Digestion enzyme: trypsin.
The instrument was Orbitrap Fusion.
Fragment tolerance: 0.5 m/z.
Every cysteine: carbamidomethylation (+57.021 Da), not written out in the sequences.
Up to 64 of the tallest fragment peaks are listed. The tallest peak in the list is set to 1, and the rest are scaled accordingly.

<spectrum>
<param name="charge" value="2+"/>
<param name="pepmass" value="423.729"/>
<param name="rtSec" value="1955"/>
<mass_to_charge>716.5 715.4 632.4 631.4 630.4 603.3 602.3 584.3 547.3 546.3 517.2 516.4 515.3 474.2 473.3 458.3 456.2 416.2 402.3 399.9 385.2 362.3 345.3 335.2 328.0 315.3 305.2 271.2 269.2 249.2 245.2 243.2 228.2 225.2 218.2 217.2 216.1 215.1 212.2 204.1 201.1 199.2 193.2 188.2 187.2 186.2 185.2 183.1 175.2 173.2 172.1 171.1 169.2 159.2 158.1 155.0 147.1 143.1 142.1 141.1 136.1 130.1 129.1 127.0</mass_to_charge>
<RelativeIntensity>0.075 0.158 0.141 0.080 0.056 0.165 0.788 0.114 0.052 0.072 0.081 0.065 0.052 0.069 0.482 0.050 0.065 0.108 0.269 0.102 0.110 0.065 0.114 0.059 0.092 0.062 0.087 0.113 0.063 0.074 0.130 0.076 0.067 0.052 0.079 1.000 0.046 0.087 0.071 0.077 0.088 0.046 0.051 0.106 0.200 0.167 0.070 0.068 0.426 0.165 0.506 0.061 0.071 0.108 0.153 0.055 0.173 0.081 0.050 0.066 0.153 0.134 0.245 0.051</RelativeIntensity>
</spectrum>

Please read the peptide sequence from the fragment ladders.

The precursor ion at m/z 423.729 carries charge 2+, so its neutral mass is 845.443 Da.

y ladder, read from the C-terminal end, beginning with water plus a proton (19.018):
y1 175.2: +156.2 = R
y3 345.3: +170.1 = a mass that would fit A + V, or G + L/I
y4 402.3: +57.0 = G
y5 473.3: +71.0 = A
y6 602.3: +129.0 = E
y7 715.4: +113.1 = L/I
Whole peptide (MH+) minus the last y ion: 131.1 = M

That gives MLEAG<gap 170.1>R; these steps do not settle the rest. I and L are not distinguished.

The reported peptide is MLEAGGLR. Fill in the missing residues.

- GL: calculated 170.106, observed 170.1
The peptide's calculated mass is 845.443 Da.

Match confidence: very high, 99%
Assigned peaks:
mz,ion
175.2,y1
217.2,a2
245.2,b2
271.2,y2-NH3
345.3,y3
402.3,y4
473.3,y5
474.2,y5 M+1
584.3,y6-H2O
602.3,y6
603.3,y6 M+1
715.4,y7
716.5,y7 M+1